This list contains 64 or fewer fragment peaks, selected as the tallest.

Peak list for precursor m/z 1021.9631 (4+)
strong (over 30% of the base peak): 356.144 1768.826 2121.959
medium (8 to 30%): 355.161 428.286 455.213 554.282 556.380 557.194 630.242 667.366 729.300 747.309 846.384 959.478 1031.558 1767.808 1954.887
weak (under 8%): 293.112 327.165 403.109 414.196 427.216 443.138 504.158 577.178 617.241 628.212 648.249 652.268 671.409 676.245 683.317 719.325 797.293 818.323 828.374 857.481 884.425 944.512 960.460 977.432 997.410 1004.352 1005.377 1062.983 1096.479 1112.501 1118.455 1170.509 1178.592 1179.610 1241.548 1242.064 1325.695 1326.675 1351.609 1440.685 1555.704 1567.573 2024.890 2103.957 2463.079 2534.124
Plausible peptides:
1. EYPEEVVITDGDDAAGSNTPAGEPDDDFFSSWDKPAIK (0.90)
PTMs: none; Mass error: +5.2 ppm; Intensity explained: 69%; Backbone bonds with an ion: 16 of 37; From protein: Arf-GAP domain-containing protein (SMACR_09463, A0A8S8ZI51); Position in protein: 131-168; Taxon: Sordaria macrospora; Measured neutral mass: 4083.823 Da
Peak identities: 2121.959 y19, 356.144 int(PEE), 455.213 int(PEEV), 428.286 y4, 747.309 b6, 554.282 int(PEEVV), 846.384 b7, 556.380 y5, 1767.808 y15, 355.161 int(PAGE), 630.242 b5-H2O, 1031.558 y9, 959.478 b8, 667.366 int(PEEVVI), 729.300 b6-H2O, 884.425 y15^2, 828.374 b7-H2O, 2463.079 y23-H2O, 2024.890 y18, 2103.957 y19-H2O, 1325.695 y11, 671.409 y6, 944.512 y8, 443.138 int(PDDD), 2534.124 y24-H2O, 977.432 y17^2, 293.112 b2, 327.165 int(TPAG), 648.249 b5, 857.481 y7, 403.109 int(DGDD), 719.325 a6

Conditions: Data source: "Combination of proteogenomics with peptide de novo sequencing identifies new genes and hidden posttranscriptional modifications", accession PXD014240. The biological material was derived from Sordaria macrospora. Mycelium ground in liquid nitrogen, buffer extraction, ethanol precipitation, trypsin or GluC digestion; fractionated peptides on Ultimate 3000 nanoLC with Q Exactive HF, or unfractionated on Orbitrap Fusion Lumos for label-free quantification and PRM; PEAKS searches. Sample conditions: strain: R19027 (wild type); genotype: wild type; genome: PRJNA391581; material: mycelium; time: 7 days; medium: BMM liquid medium; method: trypsin digestion, pH 8. Protein digestion was performed with trypsin.